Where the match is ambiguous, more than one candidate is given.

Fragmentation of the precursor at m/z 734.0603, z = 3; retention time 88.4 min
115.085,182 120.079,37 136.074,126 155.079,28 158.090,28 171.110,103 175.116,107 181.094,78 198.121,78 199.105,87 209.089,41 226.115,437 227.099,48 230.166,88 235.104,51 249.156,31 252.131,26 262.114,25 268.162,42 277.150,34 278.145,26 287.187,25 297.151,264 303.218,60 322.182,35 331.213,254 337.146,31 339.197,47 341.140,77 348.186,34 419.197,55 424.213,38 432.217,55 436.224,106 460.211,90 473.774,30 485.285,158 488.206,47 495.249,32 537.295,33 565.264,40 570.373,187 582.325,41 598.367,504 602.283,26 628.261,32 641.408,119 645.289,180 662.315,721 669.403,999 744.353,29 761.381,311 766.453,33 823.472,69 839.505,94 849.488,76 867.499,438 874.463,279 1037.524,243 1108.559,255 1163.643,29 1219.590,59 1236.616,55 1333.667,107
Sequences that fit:
  (+229.16)-TPGLAPTPQAYLVPENFR | 0.99
Mods: a TMT 6/10/11-plex tag on the N-terminus; Elemental formula: C99[13C]4H159N24[15N]O28; Mass error: -13.6 ppm; Matched intensity: 93%; Cleavages seen: 16 of 17; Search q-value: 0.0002; Taxon: Mus musculus; Observed mass: 2199.159 Da; Residues the ladder does not order: P2-G3
Identified fragments:
120.079	F immonium
136.074	Y immonium
155.079	internal PG
158.090	y_1-NH3
171.110	internal GL
175.116	y_1
181.094	internal PT-H2O
198.121	internal PQ-CO
199.105	internal PT
209.089	internal PE-H2O
226.115	internal PQ
227.099	internal PE
230.166	tag ion
235.104	internal AY
249.156	internal YL-CO
262.114	internal NF
268.162	internal PGL
277.150	internal YL
297.151	internal PQA
303.218	a_1
322.182	y_2
331.213	b_1
339.197	internal PGLA
341.140	internal PEN
348.186	internal AYL
419.197	y_3-NH3
424.213	internal PTPQ
436.224	y_3
460.211	internal PQAY
485.285	b_3
488.206	internal PENF
495.249	internal PTPQA
537.295	internal PGLAPT
565.264	y_4
570.373	a_4
598.367	b_4
641.408	a_5
645.289	y_5-NH3
662.315	y_5
669.403	b_5
744.353	y_6-NH3
761.381	y_6
766.453	b_6
839.505	a_7
849.488	b_7-H2O
867.499	b_7
874.463	y_7
1037.524	y_8
1108.559	y_9
1163.643	b_10
1219.590	y_10-NH3
1236.616	y_10
1333.667	y_11

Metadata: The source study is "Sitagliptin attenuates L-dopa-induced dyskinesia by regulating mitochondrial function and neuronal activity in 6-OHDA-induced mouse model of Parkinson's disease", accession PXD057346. Species of origin: Mus musculus. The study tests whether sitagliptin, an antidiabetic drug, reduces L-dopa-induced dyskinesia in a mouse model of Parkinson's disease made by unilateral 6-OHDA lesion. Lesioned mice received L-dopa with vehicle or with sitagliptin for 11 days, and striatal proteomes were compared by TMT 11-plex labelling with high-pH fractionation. Striatal proteins digested on S-Trap with trypsin/LysC, TMT 11-plex labelled, pooled, high-pH reversed-phase fractionated into 24 fractions; nanoLC on C18 with Orbitrap Exploris 240 plus FAIMS Pro (CV -45/-60), HCD MS/MS. Experimental condition: run type: fraction series; material: striatum; mixed conditions: vehicle + L-dopa and sitagliptin + L-dopa; fraction: fraction 09. Proteins were cut into peptides with trypsin. Instrument: Orbitrap Exploris 240, HCD.